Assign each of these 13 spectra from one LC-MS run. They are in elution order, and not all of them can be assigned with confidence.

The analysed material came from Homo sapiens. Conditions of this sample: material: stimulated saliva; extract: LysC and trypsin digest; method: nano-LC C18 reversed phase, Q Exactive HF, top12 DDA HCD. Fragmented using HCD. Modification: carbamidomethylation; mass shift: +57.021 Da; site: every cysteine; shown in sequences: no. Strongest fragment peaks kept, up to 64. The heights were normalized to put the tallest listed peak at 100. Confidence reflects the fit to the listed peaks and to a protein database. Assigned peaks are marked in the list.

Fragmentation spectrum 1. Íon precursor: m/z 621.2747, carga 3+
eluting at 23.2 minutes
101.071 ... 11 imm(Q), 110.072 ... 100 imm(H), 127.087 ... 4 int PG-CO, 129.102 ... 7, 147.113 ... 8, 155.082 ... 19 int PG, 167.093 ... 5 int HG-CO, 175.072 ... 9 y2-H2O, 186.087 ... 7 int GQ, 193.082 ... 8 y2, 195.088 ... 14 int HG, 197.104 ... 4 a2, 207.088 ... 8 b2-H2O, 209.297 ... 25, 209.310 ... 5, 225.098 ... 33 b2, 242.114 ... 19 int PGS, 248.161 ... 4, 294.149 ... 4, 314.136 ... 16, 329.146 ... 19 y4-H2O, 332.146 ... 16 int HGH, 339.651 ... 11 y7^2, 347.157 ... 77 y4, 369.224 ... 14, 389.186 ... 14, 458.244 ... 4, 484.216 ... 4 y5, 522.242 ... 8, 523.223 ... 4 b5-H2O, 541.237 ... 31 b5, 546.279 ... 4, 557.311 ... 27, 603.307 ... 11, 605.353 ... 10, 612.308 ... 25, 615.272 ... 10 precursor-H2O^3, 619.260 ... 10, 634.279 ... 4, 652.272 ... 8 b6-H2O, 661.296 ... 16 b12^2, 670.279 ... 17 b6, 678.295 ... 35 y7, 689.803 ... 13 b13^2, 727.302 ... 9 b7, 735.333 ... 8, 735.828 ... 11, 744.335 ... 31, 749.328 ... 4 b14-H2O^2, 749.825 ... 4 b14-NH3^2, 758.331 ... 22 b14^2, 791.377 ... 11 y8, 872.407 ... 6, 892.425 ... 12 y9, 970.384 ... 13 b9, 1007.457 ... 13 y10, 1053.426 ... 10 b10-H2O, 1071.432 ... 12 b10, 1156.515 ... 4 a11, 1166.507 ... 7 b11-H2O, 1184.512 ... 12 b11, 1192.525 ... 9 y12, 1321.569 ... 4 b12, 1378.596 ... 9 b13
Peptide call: HSTSQEGQDTIHGHPGSS (very high, 99%)
Monoisotopic mass: 1860.7987 Da
Explained intensity: 72%
Cleavages seen: 12 of 17
Order not fixed by the main ion series: H1-S2, T3-Q5, P15-G16

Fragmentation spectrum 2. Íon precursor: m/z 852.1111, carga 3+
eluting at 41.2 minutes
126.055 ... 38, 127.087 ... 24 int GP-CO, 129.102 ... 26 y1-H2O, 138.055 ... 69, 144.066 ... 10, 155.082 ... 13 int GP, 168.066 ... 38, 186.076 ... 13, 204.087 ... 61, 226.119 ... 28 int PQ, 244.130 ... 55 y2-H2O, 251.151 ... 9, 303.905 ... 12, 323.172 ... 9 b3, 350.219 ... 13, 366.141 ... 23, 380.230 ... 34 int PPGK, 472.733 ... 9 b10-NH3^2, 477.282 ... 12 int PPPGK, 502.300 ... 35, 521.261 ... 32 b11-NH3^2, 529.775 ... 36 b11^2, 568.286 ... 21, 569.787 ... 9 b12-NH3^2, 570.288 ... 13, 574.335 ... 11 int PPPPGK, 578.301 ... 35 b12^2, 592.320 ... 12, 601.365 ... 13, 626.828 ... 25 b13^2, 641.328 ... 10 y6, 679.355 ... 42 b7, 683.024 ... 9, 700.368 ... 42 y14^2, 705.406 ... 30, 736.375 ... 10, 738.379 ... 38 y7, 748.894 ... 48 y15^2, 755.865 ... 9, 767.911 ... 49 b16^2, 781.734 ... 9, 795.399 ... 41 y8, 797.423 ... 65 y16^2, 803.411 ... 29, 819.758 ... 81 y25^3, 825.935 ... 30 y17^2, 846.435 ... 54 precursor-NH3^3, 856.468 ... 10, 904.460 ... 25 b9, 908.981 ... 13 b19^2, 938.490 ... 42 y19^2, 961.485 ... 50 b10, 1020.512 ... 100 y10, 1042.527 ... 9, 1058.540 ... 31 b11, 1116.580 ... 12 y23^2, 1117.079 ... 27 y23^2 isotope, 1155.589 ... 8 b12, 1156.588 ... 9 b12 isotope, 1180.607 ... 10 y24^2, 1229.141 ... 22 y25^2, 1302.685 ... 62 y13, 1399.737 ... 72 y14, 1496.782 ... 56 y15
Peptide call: PPQGGNKPQGPPPPGKPQGPPPQGDK (very high, 99%)
Monoisotopic mass: 2553.3088 Da
Explained intensity: 74%
Cleavages seen: 13 of 25
Order not fixed by the main ion series: G4-K7, P8-Q9, P14-K16, P17-Q18, P21-K26

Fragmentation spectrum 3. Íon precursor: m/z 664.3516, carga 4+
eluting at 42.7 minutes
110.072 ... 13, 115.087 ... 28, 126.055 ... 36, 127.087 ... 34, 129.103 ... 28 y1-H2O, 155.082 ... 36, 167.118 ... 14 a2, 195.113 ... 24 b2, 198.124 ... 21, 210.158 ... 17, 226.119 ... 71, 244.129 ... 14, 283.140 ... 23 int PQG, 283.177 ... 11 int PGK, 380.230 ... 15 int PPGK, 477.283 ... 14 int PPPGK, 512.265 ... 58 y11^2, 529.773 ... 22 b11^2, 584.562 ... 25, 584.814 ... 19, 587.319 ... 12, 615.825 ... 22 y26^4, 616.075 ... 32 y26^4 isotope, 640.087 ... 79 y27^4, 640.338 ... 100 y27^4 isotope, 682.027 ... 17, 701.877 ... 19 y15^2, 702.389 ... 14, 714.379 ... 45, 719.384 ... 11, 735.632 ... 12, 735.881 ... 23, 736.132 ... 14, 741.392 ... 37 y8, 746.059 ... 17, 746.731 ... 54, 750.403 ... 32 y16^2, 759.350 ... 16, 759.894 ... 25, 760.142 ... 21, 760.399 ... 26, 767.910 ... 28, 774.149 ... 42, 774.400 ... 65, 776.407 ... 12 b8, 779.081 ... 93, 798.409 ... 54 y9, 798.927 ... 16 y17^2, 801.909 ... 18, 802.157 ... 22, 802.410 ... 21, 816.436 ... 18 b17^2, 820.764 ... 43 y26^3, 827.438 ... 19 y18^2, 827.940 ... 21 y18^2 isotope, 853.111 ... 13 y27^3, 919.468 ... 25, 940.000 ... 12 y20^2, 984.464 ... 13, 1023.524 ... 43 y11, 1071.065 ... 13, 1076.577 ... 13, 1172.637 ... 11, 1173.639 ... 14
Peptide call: PPPQGGNKPQGPPPPGKPQGPPAQGGSK (high, 90%)
Monoisotopic mass: 2653.3725 Da
Explained intensity: 44%
Cleavages seen: 10 of 27
Order not fixed by the main ion series: P3-K8, P9-Q10, P14-K17, P18-Q19, P21-K28

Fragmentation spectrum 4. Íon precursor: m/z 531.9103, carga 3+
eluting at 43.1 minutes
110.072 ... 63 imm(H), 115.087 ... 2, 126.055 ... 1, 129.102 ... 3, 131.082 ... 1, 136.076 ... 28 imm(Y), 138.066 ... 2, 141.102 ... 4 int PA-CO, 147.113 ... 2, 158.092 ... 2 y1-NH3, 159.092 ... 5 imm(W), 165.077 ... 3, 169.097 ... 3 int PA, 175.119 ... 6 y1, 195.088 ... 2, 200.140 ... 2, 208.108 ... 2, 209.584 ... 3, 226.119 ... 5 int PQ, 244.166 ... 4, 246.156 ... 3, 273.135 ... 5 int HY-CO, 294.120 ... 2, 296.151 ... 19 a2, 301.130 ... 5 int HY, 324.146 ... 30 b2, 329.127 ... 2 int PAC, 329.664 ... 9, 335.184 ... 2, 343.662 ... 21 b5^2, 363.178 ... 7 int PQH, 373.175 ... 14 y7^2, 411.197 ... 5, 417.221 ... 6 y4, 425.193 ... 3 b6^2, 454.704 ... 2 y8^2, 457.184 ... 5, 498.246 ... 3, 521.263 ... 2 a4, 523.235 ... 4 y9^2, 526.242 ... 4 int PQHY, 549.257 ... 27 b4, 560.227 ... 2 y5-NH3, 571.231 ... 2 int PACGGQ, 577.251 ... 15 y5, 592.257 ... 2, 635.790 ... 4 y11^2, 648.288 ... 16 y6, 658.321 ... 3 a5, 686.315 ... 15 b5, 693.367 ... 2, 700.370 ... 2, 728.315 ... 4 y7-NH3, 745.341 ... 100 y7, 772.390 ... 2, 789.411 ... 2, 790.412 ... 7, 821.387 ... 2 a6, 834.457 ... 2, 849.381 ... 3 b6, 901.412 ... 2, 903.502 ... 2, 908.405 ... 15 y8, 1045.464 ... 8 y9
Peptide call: HWPQHYPACGGQR (very high, 99%)
Monoisotopic mass: 1592.7055 Da
Explained intensity: 85%
Cleavages seen: 8 of 12
Order not fixed by the main ion series: H1-W2, P3-Q4, G10-Q12

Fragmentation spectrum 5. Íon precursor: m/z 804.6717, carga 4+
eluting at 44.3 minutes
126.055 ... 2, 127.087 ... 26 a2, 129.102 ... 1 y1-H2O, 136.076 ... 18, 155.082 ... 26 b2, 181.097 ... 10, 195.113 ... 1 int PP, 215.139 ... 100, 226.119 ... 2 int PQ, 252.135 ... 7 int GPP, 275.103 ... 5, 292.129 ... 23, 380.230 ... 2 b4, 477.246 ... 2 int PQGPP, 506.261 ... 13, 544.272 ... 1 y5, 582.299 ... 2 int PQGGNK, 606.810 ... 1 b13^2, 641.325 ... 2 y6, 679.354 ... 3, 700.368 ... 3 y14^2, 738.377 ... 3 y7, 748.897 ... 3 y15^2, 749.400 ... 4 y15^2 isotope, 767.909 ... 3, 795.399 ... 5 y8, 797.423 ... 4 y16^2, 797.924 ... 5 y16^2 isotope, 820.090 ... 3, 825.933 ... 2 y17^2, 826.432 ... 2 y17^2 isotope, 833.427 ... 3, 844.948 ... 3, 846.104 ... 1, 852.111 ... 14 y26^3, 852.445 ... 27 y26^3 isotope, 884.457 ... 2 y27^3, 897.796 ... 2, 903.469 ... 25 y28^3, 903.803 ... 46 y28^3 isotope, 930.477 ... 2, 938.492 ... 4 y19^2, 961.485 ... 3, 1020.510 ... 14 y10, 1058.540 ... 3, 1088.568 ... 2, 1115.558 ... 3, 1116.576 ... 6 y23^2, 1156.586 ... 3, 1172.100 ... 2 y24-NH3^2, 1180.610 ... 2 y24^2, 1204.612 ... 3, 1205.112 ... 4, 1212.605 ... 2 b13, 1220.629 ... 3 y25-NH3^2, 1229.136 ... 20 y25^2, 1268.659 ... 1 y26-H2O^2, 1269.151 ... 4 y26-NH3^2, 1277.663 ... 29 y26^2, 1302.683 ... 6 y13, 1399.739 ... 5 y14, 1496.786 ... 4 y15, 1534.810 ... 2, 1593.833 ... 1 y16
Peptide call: PGKPQGPPPQGGNKPQGPPPPGKPQGPPPQGDK (very high, 98%)
Monoisotopic mass: 3214.6636 Da
Explained intensity: 60%
Cleavages seen: 20 of 32
Order not fixed by the main ion series: P1-G2, K3-P4, G11-N13, P15-Q16, P21-K23, P24-Q25, P29-K33

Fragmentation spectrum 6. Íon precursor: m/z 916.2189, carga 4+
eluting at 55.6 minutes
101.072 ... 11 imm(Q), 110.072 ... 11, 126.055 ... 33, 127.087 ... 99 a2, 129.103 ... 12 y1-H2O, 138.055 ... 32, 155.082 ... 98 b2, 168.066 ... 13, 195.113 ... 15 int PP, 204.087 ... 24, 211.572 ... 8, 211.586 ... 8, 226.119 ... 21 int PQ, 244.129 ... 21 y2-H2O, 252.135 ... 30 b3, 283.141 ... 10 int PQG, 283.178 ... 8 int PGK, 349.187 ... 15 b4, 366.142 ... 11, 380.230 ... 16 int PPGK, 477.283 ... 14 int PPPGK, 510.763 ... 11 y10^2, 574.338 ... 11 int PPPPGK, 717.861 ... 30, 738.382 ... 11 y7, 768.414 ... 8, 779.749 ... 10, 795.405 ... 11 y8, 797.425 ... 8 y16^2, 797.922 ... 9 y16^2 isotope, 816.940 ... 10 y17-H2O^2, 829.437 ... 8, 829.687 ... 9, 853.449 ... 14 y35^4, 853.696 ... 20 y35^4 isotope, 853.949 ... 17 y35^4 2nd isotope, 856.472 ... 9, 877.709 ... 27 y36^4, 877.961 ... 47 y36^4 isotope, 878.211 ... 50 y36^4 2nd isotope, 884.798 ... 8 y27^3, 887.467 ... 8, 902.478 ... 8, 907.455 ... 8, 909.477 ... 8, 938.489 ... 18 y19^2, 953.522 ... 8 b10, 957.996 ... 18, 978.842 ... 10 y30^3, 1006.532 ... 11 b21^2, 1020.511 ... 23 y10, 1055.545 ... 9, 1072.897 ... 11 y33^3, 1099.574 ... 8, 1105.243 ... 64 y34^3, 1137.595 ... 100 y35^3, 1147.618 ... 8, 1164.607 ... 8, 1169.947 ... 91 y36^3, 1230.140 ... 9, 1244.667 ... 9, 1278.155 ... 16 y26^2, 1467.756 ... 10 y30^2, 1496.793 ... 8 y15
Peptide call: GPPPPPGKPQGPPPQGGN(deam)KPQGPPPPGKPQGPPPQGDK (low, 45%); GPPPPPGKPQGPPPQ(deam)GGNKPQGPPPPGKPQGPPPQGDK (very low, 35%); another sequence or form (very low, 20%)
Localization is not certain.

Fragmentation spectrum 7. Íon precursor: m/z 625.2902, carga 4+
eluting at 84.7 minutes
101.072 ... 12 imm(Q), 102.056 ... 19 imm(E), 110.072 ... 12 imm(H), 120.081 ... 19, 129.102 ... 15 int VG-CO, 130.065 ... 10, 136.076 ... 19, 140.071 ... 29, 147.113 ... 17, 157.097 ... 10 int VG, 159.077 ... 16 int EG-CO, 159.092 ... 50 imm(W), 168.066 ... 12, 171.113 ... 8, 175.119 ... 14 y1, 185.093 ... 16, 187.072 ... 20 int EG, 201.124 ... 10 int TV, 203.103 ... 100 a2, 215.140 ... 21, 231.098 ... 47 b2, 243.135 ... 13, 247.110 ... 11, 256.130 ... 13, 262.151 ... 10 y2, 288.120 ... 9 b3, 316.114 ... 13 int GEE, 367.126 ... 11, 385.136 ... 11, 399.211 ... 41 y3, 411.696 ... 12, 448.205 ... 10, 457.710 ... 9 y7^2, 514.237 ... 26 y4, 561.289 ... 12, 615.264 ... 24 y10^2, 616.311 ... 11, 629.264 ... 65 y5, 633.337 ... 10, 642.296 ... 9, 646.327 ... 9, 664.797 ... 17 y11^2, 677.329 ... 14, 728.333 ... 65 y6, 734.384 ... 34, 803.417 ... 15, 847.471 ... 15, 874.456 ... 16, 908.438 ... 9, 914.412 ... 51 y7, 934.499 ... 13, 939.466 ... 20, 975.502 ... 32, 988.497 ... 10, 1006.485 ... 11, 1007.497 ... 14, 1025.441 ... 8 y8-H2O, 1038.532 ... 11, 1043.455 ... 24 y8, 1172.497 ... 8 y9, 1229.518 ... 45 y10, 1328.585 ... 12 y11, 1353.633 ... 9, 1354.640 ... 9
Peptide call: TEGQGDRQPTVVGEEWVDDHSR with an M+1 precursor (high, 90%)
Monoisotopic mass: 2496.1266 Da
Explained intensity: 59%
Cleavages seen: 13 of 21
Order not fixed by the main ion series: T1-E2, Q4-V11

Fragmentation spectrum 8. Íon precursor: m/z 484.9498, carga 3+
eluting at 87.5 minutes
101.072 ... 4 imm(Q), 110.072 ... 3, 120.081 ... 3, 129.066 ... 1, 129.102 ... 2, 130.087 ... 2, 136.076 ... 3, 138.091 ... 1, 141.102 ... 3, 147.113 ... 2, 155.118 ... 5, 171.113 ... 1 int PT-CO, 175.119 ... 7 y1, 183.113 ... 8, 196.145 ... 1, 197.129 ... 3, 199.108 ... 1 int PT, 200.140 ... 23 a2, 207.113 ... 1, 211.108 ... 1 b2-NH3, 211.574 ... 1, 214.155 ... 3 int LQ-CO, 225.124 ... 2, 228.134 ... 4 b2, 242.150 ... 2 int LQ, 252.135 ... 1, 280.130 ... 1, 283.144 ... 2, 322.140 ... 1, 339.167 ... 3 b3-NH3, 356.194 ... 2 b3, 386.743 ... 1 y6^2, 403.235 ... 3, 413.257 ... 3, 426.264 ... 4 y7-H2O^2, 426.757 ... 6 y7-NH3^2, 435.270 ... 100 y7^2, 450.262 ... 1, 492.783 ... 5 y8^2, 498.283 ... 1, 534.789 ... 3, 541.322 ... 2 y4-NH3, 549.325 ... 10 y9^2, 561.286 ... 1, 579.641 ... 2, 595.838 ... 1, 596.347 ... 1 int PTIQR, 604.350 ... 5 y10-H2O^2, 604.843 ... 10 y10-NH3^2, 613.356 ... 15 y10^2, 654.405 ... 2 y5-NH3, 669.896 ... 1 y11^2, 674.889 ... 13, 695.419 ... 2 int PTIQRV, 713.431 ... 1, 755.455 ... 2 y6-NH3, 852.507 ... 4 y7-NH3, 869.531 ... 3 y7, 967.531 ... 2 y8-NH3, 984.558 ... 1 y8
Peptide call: NLQIDPTIQRVR (very high, 99%)
Monoisotopic mass: 1451.8209 Da
Explained intensity: 75%
Cleavages seen: 7 of 11
Order not fixed by the main ion series: T7-V11

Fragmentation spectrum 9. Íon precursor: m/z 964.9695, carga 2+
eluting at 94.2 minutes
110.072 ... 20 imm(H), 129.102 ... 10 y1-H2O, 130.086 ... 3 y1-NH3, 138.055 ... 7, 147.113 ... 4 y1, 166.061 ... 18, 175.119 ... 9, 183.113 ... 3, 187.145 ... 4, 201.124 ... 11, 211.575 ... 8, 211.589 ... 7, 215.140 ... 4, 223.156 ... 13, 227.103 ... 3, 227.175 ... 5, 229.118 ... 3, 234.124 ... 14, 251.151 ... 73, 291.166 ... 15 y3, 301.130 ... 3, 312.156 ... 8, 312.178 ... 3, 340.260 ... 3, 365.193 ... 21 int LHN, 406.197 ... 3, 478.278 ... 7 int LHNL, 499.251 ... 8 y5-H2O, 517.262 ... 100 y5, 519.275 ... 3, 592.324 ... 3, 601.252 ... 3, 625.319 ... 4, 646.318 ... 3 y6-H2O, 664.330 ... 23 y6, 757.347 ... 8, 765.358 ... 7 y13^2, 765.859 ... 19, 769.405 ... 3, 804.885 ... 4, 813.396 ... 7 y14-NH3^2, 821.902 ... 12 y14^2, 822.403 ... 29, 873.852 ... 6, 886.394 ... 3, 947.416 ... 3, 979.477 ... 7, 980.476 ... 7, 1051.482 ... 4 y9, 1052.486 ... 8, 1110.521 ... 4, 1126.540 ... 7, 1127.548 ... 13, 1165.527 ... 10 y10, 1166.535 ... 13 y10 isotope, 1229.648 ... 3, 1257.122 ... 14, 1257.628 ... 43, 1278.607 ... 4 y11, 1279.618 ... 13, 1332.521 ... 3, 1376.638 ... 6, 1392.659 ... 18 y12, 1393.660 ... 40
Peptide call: (carb)-DKLHNLNSNWFPEGSK (very high, 99%)
Monoisotopic mass: 1927.9177 Da
Explained intensity: 39%
Cleavages seen: 10 of 15
Order not fixed by the main ion series: D1-K2, S8-W10, P12-E13, G14-S15

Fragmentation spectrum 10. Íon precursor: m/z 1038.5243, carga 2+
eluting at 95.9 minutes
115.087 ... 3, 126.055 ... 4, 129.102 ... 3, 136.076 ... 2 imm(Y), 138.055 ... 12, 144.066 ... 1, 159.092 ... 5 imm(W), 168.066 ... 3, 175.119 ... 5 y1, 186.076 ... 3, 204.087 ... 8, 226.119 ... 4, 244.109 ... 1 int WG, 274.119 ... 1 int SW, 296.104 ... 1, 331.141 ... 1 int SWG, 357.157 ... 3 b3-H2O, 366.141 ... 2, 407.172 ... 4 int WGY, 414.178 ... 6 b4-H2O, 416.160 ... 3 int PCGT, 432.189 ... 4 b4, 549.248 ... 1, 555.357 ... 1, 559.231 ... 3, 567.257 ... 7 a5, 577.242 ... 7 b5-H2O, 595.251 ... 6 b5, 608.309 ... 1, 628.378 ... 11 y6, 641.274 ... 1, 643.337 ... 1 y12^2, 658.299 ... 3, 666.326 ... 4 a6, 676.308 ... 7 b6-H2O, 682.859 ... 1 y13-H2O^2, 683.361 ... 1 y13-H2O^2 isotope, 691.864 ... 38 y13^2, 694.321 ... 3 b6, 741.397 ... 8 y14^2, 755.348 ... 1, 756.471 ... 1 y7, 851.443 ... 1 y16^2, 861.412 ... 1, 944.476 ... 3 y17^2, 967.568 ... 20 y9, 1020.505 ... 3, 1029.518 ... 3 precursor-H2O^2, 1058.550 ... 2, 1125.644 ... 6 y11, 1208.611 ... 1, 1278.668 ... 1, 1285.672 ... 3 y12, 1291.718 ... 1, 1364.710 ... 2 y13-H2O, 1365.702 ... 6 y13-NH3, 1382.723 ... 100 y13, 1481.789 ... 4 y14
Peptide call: TSWGYVPCGTPNKPSVAVR (very high, 99%)
Monoisotopic mass: 2075.0258 Da
Explained intensity: 81%
Cleavages seen: 11 of 18
Order not fixed by the main ion series: T1-S2, G9-T10, P11-N12, P14-V18

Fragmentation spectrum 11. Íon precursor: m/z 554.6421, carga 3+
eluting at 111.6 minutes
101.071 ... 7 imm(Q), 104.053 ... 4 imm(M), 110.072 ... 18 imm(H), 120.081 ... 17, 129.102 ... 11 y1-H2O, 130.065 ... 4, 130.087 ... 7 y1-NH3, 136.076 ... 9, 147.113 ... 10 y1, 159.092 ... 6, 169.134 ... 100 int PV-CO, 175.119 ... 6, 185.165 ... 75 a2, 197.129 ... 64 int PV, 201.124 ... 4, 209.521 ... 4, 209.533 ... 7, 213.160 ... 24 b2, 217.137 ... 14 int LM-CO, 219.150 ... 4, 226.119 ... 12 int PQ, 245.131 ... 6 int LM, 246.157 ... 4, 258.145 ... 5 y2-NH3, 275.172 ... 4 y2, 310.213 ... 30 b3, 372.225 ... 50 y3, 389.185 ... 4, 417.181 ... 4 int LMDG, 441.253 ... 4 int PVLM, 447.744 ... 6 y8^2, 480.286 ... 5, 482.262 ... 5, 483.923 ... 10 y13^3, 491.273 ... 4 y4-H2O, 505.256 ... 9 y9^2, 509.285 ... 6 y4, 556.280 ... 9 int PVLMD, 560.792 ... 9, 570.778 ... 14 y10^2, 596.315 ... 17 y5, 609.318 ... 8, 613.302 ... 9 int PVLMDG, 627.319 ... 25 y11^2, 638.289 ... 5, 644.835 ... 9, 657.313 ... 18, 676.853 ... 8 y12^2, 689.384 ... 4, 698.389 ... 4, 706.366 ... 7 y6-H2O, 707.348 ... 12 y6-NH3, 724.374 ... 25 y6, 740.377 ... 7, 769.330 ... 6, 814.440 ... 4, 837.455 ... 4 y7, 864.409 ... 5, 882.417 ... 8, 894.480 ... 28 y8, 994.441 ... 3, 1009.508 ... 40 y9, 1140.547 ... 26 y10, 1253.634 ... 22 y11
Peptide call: VLPVLMDGIQSHPQK (very high, 99%)
Monoisotopic mass: 1660.8971 Da
Explained intensity: 81%
Cleavages seen: 13 of 14
Order not fixed by the main ion series: V1-L2

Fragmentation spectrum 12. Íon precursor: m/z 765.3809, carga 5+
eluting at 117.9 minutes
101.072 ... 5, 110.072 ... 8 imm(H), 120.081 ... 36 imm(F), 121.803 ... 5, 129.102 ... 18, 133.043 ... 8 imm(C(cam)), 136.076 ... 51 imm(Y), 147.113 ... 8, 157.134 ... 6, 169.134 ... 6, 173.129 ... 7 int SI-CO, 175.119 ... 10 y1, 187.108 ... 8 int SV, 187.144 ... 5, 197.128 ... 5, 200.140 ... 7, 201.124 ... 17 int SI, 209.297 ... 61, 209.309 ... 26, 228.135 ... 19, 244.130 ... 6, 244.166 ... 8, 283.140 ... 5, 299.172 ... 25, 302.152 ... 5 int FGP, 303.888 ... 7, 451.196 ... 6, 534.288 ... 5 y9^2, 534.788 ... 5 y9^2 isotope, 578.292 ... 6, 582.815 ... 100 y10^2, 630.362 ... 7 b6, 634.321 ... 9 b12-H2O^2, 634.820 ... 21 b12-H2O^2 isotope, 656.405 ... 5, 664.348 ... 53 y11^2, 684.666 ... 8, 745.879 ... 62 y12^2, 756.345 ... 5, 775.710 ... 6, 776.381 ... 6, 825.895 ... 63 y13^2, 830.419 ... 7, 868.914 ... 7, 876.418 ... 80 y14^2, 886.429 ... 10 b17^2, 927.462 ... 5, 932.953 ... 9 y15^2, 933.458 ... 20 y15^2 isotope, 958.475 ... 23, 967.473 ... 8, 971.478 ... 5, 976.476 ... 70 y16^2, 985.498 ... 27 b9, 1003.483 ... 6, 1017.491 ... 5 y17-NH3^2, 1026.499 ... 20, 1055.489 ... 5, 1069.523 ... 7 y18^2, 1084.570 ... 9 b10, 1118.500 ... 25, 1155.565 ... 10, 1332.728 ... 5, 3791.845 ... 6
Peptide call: KSPIFGPEEVNSVEGNSVSITCYYPPTSVNRHTR with an M+1 precursor (high, 90%)
Monoisotopic mass: 3820.8479 Da
Explained intensity: 64%
Cleavages seen: 14 of 33
Order not fixed by the main ion series: K1-G6, P7-E9, N11-N16, P26-T33

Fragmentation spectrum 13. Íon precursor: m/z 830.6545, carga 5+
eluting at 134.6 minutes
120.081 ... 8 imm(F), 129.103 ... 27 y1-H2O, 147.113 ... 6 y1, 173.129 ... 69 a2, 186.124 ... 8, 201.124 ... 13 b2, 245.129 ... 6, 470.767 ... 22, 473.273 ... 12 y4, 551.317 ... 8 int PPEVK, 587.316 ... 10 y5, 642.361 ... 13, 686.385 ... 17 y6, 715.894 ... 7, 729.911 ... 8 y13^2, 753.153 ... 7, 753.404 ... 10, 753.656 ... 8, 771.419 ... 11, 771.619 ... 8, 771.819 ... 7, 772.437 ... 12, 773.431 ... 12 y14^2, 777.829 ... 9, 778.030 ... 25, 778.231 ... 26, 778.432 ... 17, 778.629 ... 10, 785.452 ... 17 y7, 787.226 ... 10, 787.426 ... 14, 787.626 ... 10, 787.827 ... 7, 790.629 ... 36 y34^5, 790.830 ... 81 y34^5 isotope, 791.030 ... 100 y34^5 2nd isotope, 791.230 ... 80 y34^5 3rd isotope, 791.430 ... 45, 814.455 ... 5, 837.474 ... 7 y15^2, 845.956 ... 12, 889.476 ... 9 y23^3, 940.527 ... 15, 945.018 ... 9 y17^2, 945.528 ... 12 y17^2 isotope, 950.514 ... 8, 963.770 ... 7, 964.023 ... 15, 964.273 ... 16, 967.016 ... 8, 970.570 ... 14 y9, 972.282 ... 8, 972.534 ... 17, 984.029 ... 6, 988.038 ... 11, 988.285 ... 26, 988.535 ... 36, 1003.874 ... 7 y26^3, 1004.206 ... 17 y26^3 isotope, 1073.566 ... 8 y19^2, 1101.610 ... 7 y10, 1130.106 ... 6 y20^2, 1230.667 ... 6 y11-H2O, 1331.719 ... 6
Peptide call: SIPPEVKFNKPFVFLM(ox)IEQNTKSPLFMGKVVNPTQK (high, 90%)
Monoisotopic mass: 4148.2207 Da
Explained intensity: 55%
Cleavages seen: 16 of 35
Order not fixed by the main ion series: S1-I2, P3-K10, P11-V13, F14-M16, E18-Q19, N20-T21, P24-F26, G28-K29, P33-Q35